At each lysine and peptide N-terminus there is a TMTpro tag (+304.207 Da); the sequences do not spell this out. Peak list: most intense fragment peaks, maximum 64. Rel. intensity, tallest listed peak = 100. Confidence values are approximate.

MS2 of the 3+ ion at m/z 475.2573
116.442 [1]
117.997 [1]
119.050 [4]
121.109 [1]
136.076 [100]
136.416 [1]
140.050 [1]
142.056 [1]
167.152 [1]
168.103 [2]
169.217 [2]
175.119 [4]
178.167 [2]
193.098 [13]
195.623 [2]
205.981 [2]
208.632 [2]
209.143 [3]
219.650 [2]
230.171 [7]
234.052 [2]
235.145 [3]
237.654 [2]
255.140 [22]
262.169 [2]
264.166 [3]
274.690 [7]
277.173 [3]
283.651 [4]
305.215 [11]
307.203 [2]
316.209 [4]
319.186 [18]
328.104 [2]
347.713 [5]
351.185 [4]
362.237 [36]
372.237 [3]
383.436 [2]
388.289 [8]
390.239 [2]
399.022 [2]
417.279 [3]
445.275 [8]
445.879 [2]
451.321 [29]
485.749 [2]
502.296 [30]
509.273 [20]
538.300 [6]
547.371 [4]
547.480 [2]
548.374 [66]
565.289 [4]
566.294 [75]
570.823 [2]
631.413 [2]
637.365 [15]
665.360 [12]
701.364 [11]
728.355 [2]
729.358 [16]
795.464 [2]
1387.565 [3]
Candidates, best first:
- GM[Oxidation]GYM[Oxidation]PK: 99%
Modified residues: oxidation on M2 and oxidation on M5
Chemical formula: C50[13C]14H104N10[15N]4O17S2
Calculated monoisotopic mass: 1422.7496 Da
Precursor mass error: +0.3 ppm
Explained intensity: 70%
Cleavages seen: 6 of 6
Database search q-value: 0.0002
Observed mass: 1422.750 Da
Assigned peaks:
116.442 [1] <?>
117.997 [1] <?>
119.050 [4] <?>
121.109 [1] <?>
136.076 [100] <immonium Y>
136.416 [1] <?>
140.050 [1] <?>
142.056 [1] <?>
167.152 [1] <?>
168.103 [2] <?>
169.217 [2] <?>
175.119 [4] <?>
178.167 [2] <?>
193.098 [13] <?>
195.623 [2] <?>
205.981 [2] <?>
208.632 [2] <?>
209.143 [3] <?>
219.650 [2] <?>
230.171 [7] <?>
234.052 [2] <?>
235.145 [3] <?>
237.654 [2] <?>
255.140 [22] <?>
262.169 [2] <?>
264.166 [3] <?>
274.690 [7] <y(2)++>
277.173 [3] <?>
283.651 [4] <?>
305.215 [11] <tag ion>
307.203 [2] <?>
316.209 [4] <?>
319.186 [18] <?>
328.104 [2] <?>
347.713 [5] <?>
351.185 [4] <?>
362.237 [36] <b(1)>
372.237 [3] <?>
383.436 [2] <?>
388.289 [8] <?>
390.239 [2] <?>
399.022 [2] <?>
417.279 [3] <?>
445.275 [8] <b(2)-CH4SO>
445.879 [2] <?>
451.321 [29] <y(1)>
485.749 [2] <?>
502.296 [30] <b(3)-CH4SO>
509.273 [20] <b(2)>
538.300 [6] <a(3)>
547.371 [4] <?>
547.480 [2] <?>
548.374 [66] <y(2)>
565.289 [4] <?>
566.294 [75] <b(3)>
570.823 [2] <?>
631.413 [2] <y(3)-CH4SO>
637.365 [15] <?>
665.360 [12] <b(4)-CH4SO>
701.364 [11] <a(4)>
728.355 [2] <?>
729.358 [16] <b(4)>
795.464 [2] <?>
1387.565 [3] <?>

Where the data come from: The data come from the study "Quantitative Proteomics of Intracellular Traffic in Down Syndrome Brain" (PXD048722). Material from Mus musculus was analysed. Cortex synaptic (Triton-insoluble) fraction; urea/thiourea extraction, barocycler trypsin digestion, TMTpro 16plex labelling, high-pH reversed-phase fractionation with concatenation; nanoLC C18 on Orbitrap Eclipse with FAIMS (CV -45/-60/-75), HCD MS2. The sample: strain: Ts65Dn x B6C3F1 offspring; material: cerebral cortex synaptic fraction; extract: Triton-insoluble synaptic fraction. The peptides come from proteins digested with trypsin.